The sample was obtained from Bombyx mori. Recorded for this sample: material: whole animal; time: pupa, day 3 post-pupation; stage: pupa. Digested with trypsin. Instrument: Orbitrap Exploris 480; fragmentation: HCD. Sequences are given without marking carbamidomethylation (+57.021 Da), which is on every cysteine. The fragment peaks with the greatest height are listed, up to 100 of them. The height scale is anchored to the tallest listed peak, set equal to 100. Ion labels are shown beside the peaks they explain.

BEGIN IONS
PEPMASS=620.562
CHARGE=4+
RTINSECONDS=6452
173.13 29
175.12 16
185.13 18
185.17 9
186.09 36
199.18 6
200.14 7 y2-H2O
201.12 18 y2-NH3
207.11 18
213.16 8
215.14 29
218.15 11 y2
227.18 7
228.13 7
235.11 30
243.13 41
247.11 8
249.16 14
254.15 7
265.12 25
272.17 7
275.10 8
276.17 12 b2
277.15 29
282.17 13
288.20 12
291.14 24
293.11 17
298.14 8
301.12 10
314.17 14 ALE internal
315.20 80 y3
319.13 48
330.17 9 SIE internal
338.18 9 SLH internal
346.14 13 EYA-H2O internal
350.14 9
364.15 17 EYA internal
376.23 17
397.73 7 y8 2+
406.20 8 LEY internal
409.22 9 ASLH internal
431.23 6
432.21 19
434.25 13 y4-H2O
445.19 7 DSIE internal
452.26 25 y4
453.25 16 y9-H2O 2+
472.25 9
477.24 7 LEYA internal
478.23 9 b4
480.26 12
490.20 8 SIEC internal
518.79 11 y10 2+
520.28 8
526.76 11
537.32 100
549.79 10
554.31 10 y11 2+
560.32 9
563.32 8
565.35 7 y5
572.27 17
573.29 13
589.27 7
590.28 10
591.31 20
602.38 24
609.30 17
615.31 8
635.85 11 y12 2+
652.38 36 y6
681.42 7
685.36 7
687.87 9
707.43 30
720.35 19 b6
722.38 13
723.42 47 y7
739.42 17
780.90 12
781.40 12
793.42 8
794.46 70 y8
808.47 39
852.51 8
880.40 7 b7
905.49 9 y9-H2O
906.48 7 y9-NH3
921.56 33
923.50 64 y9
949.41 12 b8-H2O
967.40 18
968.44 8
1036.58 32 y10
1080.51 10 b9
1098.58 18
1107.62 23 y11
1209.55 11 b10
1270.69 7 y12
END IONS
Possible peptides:
* FKDSIECSLEYALEAASLHPAK	almost certain
Mods: only the fixed ones; Calculated mass: 2478.2101 Da; Share of listed intensity explained: 39%; Bond coverage: 16 of 21; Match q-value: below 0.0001; Order taken from the database: F1-K2, D3-S4, I5-E6, S8-L9, A21-K22